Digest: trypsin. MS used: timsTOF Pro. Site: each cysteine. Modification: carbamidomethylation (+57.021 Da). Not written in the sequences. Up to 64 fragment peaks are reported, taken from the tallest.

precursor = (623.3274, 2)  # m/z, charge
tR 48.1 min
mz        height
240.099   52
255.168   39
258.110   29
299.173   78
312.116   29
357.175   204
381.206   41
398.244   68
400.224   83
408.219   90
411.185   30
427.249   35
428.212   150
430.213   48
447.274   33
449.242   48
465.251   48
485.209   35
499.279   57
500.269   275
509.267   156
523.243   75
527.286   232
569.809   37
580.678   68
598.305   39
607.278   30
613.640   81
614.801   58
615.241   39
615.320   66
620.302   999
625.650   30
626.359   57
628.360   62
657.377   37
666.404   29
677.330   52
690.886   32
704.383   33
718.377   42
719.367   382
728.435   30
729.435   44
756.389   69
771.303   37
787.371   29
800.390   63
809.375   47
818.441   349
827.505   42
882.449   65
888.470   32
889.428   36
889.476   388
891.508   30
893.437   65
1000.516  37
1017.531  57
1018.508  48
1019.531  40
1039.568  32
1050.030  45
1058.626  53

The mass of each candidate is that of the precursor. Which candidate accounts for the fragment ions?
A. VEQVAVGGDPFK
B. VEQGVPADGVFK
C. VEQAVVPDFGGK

C fits best. Matched b and y ions: 8 for A, 4 for B and 12 for C.

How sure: very high, 99%
Peak identities: 620.302 y6, 889.476 y9, 719.367 y7, 818.441 y8, 500.269 y10-H2O++, 527.286 b5, 357.175 b3, 509.267 y10++, 428.212 b4, 408.219 y4, 299.173 int. QAV, 523.243 y5, 626.359 b6, 1017.531 y10, 1000.516 y10-NH3, 411.185 b4-NH3